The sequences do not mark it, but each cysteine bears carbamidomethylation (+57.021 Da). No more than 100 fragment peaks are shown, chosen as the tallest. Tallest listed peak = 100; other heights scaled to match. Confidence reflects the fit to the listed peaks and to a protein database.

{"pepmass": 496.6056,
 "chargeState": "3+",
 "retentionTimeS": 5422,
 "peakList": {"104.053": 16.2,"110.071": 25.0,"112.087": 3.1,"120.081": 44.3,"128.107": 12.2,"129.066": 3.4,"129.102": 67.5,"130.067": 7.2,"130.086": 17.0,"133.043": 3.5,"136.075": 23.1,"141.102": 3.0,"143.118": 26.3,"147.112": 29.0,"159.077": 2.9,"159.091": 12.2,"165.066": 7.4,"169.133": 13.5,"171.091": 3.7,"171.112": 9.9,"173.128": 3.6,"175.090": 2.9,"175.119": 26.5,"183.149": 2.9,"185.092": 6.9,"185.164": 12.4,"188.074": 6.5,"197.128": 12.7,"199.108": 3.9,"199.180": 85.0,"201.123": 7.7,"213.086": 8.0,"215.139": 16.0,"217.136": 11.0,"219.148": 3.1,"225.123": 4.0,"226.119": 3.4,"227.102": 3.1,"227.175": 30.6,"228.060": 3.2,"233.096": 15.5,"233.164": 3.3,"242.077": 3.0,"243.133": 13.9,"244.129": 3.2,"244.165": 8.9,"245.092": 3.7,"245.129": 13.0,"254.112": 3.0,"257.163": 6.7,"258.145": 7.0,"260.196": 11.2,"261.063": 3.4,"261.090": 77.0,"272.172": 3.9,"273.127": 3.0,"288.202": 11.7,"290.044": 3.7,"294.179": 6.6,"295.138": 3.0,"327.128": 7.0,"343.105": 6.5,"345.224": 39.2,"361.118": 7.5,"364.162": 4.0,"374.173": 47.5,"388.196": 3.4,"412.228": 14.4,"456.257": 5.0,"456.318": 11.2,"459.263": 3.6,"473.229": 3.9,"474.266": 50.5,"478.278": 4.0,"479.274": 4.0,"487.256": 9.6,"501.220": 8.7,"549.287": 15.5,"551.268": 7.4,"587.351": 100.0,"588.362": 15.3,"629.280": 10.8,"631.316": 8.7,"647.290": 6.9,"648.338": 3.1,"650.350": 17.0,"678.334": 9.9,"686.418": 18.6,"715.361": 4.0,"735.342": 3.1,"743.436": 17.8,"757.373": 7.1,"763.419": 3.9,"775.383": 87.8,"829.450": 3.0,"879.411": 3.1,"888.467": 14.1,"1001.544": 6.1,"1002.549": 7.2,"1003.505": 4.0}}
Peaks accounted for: y1 = 147.11 | y3 = 412.23 | y4 = 549.29 | y5 = 678.33 | y6 = 775.38 | y6^2+ = 388.20 | y7 = 888.47 | y8 = 1001.54 | y10^2+ = 631.32 | b2 = 227.18 | b4 = 487.26 | y1-H2O = 129.10 | y1-NH3 = 130.09 | y2-NH3 = 258.15 | y6-H2O = 757.37 | a2 = 199.18 | a4 = 459.26 | internal-PEH = 364.16 | internal-LME = 374.17 | internal-PEHH = 501.22 | internal-PEHHQ = 629.28 | imm(M) = 104.05 | imm(H) = 110.07 | y8 isotope = 1002.55
ID: LLMEIIPEHHQK [99%]
PTMs: none | Formula: C67H110N18O18S | Explained intensity: 38% | Cleavages seen: 8 of 11 | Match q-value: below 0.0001 | Stretches of unproven order: M3-E4, H10-Q11

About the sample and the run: Species sampled: Mus musculus. The study asks whether activated Gαo directly binds effector proteins in the brain. Gαo complexes were immunopurified from mouse brain lysates pretreated with GDP or GTPγS, with control IgG immunoprecipitations as negative controls, in triplicate, and analysed by LC-MS/MS to find proteins enriched with active Gαo. Recorded for this sample: material: whole brain lysate immunoprecipitate; treatment: anti-Gαo IP, GTPγS; dose: 100 µM nucleotide; extract: gel plug in-gel tryptic digest. Enzyme used for proteolysis: trypsin. The mass spectrometer used for acquisition was Q Exactive Plus.